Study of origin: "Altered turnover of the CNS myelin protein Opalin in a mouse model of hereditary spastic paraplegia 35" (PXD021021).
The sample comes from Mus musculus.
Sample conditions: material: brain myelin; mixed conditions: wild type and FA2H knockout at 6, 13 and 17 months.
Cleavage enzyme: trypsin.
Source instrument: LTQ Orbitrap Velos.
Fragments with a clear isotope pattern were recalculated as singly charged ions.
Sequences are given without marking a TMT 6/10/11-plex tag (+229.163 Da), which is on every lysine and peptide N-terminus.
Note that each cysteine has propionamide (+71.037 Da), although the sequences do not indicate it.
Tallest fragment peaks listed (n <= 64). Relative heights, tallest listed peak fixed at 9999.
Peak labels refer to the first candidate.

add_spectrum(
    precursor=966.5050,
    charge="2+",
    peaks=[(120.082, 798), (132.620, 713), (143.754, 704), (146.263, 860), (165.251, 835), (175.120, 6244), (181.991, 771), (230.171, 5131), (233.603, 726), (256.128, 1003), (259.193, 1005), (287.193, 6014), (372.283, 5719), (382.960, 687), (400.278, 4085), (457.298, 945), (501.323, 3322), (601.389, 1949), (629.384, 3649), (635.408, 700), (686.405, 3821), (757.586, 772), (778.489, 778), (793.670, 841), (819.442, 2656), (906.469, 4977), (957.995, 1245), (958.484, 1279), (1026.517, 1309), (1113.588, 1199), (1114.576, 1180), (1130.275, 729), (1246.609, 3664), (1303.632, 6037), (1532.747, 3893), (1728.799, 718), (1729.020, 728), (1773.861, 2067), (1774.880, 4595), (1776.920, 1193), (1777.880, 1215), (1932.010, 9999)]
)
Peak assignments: 175.12 = y1, 819.44 = y7, 906.47 = y8, 1246.61 = y11, 1303.63 = y12, 1532.75 = y14, 287.19 = b1, 400.28 = b2, 501.32 = b3, 629.38 = b4, 686.41 = b5, 1113.59 = b9, 372.28 = a2, 601.39 = a4, 958.00 = parent-NH3²⁺, 1932.01 = parent, 256.13 = internal PSA, 120.08 = Imm-F, 230.17 = whole tag
Shortlist:
#1 GITQGPNESPSAFLER: firm, 99%
Mods: only the fixed ones
Molecular formula: C81[13C]4H135N22[15N]O28
Precursor error: +0.2 ppm
Matched intensity: 75%
Residues the ladder does not order: P6-E8, P10-E15